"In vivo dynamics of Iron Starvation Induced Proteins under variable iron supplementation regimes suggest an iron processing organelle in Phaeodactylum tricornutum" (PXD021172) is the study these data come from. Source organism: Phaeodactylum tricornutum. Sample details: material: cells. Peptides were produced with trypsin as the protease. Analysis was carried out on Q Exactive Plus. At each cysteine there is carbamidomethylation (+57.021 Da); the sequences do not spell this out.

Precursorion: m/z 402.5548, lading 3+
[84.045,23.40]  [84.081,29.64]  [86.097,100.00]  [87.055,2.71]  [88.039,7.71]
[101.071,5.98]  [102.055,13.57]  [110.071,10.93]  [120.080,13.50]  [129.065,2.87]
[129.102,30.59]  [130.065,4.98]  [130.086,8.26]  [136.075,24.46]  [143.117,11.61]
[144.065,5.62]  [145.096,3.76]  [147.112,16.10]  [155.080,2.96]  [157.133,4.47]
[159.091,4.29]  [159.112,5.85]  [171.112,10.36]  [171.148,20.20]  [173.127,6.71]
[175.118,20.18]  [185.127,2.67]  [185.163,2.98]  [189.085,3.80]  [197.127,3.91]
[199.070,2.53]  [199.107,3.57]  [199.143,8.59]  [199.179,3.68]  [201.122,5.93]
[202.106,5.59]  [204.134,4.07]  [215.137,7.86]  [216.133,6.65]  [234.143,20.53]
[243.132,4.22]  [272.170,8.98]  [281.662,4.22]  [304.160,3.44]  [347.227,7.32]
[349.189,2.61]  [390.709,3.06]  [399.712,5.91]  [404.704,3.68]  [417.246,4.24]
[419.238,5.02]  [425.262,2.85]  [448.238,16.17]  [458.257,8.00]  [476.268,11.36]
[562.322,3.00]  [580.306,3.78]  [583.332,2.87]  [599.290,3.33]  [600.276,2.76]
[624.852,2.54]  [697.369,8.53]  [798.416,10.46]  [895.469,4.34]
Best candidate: KWSQSIELSK (strong)
Formula: C54H88N14O17
Calculated mass: 1204.6452 Da
Intensity explained: 48%
Bonds covered: 4 of 9
Protein match: Clathrin heavy chain (PTTT1_LOCUS16093, A0A8J9S6R4)
Position in protein: 51-60
Neutral mass: 1204.643 Da
Residues the ladder does not order: K1-I6
Annotation:
imm E-H2O	84.045
imm K-NH3	84.081
imm L/I	86.097
imm Q	101.071
imm E	102.055
y1-H2O	129.102
y1-NH3	130.086
y1	147.112
imm W	159.091
y2-H2O	216.133
y2	234.143
y3	347.227
y4-H2O	458.257
y4	476.268
b5-H2O	599.290
b5-NH3	600.276